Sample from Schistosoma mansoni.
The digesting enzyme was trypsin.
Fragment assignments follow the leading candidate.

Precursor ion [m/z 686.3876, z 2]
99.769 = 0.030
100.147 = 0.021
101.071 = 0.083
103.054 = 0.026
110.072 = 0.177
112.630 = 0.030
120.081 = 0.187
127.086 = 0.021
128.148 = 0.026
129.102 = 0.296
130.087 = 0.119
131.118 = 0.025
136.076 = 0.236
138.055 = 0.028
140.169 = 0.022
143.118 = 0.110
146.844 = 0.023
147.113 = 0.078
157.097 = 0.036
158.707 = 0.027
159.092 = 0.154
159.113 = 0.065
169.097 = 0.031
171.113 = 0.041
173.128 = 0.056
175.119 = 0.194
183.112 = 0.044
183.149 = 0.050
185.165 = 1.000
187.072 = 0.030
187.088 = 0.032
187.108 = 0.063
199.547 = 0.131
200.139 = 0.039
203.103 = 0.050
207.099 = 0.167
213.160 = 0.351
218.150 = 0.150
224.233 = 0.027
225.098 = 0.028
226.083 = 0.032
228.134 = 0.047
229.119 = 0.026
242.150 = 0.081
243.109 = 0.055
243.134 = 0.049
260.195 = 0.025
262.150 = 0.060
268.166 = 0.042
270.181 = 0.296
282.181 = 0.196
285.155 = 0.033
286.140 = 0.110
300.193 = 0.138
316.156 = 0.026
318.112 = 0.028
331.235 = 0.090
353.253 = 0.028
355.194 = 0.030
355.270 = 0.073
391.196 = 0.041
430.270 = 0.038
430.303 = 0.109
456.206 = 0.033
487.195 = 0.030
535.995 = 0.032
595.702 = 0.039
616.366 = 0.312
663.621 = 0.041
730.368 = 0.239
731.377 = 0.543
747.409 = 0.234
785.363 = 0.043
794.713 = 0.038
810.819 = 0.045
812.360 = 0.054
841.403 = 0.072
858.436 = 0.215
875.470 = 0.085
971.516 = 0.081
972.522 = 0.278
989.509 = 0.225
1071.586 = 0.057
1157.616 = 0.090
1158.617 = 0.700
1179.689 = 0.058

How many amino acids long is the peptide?
Its length is 13 residues.

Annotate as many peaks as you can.
147.113 y1 +K, 218.150 y2 +A, 331.235 y3 +I, 430.303 y4 +V, 616.366 y6 +GE, 747.409 y7 +M, 875.470 y8 +Q, 989.509 y9 +N, 213.160 b2 +IV, 270.181 b3 +G, 129.102 y1-H2O, 130.087 y1-NH3, 200.139 y2-H2O, 858.436 y8-NH3, 185.165 a2, 285.155 int(GLN), 286.140 int(GEV), 318.112 int(MGE), 101.071 imm Q

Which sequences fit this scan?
{"IVGLNQMGEVIAK": "99%"}